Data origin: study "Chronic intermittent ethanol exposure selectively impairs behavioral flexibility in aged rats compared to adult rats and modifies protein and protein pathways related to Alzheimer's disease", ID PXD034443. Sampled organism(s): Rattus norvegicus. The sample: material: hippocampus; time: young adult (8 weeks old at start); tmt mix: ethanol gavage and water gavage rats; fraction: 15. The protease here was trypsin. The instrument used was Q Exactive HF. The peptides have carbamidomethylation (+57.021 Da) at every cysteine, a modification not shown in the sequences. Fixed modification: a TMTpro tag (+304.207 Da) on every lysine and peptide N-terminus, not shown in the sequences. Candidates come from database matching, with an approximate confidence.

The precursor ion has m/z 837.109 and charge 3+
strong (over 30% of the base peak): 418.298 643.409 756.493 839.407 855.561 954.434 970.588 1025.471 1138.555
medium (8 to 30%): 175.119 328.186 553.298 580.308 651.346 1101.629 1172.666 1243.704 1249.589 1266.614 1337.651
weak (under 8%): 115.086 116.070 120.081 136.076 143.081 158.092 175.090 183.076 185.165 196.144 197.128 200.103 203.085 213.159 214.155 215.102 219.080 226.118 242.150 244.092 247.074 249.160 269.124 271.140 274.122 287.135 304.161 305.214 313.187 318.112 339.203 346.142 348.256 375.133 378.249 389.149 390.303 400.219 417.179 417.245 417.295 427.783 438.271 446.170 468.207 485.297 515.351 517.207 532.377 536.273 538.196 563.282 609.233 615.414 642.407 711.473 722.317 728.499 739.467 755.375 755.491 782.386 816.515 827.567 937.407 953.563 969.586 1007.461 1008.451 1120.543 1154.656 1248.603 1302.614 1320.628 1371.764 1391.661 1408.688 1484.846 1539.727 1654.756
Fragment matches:
mz,ion
175.119,y1+ +R
304.161,y2+ +E
417.245,y3+ +I
580.308,y4+ +Y
651.346,y5+ +A
782.386,y6+ +M
839.407,y7+ +G
954.434,y8+ +D
1025.471,y9+ +A
1138.555,y10+ +I
1266.614,y11+ +Q
1337.651,y12+ +A
1408.688,y13+ +A
1539.727,y14+ +M
1654.756,y15+ +D
418.298,b1+ +L
515.351,b2+ +P
643.409,b3+ +Q
756.493,b4+ +L
855.561,b5+ +V
970.588,b6+ +D
1101.629,b7+ +M
1172.666,b8+ +A
1243.704,b9+ +A
1371.764,b10+ +Q
1484.846,b11+ +I
158.092,y1-NH3+
287.135,y2-NH3+
400.219,y3-NH3+
563.282,y4-NH3+
937.407,y8-NH3+
1007.461,y9-H2O+
1008.451,y9-NH3+
1120.543,y10-H2O+
1248.603,y11-H2O+
1249.589,y11-NH3+
1320.628,y12-NH3+
1391.661,y13-NH3+
739.467,b4-NH3+
953.563,b6-NH3+
1154.656,b8-H2O+
390.303,a1+
615.414,a3+
728.499,a4+
827.567,a5+
115.086,int. AA-CO
143.081,int. AA
175.090,int. MA-CO
185.165,int. LV-CO
200.103,int. AQ
203.085,int. MA
213.159,int. LV
214.155,int. QL-CO
215.102,int. VD
219.080,int. DM-CO
226.118,int. PQ
242.150,int. QL
244.092,int. ADG
247.074,int. DM
271.140,int. AAQ
274.122,int. MAA
313.187,int. AQI
318.112,int. DMA
328.186,int. LVD
339.203,int. PQL
346.142,int. VDM
375.133,int. ADGM
389.149,int. DMAA
417.179,int. VDMA
438.271,int. PQLV
553.298,int. PQLVD
136.076,imm(Y)
305.214,tag ion
Best match: LPQLVDMAAQIADGMAYIER (99%)
Mods: only the fixed ones
Bond coverage: 19 of 19
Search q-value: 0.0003
Organism: Rattus norvegicus
Precursor neutral mass: 2508.305 Da
Residues whose order the peaks leave open: none